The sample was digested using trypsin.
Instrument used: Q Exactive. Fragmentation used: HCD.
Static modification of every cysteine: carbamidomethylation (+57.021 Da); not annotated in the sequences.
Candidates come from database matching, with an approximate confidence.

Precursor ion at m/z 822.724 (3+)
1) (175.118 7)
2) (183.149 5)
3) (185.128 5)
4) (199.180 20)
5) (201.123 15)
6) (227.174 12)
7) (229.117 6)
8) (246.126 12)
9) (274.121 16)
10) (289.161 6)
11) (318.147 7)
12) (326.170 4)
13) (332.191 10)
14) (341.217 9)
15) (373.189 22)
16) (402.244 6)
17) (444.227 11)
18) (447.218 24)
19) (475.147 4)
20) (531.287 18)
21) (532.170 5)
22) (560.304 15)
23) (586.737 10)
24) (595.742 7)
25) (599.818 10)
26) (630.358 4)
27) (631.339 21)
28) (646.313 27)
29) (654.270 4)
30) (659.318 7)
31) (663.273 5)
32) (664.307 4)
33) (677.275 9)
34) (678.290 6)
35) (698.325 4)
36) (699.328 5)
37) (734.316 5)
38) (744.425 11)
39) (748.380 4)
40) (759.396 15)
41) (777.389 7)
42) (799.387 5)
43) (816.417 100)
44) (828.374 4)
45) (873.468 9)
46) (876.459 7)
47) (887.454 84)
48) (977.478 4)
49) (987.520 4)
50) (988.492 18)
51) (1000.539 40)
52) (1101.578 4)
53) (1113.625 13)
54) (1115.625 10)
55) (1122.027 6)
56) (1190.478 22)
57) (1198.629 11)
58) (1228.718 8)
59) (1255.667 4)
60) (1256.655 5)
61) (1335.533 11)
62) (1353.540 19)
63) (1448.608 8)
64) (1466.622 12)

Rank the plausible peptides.
CLVAGGTGPM[+15.9949]DDYLIAGLDEINR - probable; else CLVAGGTGP[+15.9949]MDDYLIAGLDEINR - unlikely
The peaks do not settle the modification site.

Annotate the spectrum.
175.118	y1
185.128	IA internal
199.180	LI-CO internal
201.123	LD-CO internal
227.174	LI internal
229.117	LD internal
246.126	a2
274.121	b2
289.161	y2
341.217	LVAG internal
373.189	b3
402.244	y3
444.227	b4
475.147	PM[+15.9949]DD internal
531.287	y4
646.313	y5
659.318	b7
698.325	b8-H2O
759.396	y6
799.387	y7-NH3
816.417	y7
887.454	y8
1000.539	y9
1113.625	y10
1190.478	b12
1335.533	b13-H2O
1353.540	b13
1448.608	b14-H2O
1466.622	b14

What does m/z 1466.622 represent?
m/z 1466.622, ion b14, the first 14 residues (CLVAGGTGPMDDYL), charge 1+.

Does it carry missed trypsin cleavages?
Missed sites: 0.

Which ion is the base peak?
The peak at m/z 816.417 is y7: the last 7 residues (GLDEINR), charge 1+.